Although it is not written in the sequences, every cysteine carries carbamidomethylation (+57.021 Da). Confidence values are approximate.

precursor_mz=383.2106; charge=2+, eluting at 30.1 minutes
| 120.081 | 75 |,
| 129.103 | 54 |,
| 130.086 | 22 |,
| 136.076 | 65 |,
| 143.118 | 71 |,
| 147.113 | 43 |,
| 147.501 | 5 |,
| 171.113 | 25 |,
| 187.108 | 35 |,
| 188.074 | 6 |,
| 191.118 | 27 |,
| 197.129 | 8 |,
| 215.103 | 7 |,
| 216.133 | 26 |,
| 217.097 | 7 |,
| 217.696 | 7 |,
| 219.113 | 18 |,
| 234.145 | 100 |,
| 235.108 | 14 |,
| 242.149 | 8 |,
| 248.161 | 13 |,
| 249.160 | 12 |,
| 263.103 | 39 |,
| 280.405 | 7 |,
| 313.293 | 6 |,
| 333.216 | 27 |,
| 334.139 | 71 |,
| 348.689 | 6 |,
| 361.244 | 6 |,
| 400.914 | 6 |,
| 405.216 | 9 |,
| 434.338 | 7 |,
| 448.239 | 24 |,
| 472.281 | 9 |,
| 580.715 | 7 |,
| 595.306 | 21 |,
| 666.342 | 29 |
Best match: VAFDVSK
Confidence: 0.99
Runners-up: none in contention
Monoisotopic mass: 764.4069 Da; Mass error: -0.3 ppm; Share of listed intensity explained: 79%; Bond coverage: 6 of 6; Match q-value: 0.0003; Taxon: Proteus mirabilis
Marked peaks:
  120.081 Imm-F
  129.103 y1-H2O
  130.086 y1-NH3
  143.118 a2
  147.113 y1
  171.113 b2
  187.108 VS internal
  191.118 AF-CO internal
  215.103 DV internal
  216.133 y2-H2O
  219.113 AF internal
  234.145 y2
  235.108 FD-CO internal
  263.103 FD internal
  333.216 y3
  334.139 AFD internal
  448.239 y4
  595.306 y5
  666.342 y6

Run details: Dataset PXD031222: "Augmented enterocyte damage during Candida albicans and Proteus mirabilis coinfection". The study covers Candida albicans and Proteus mirabilis HI4320. Protease for the digest: trypsin. The mass spectrometer was Q Exactive HF.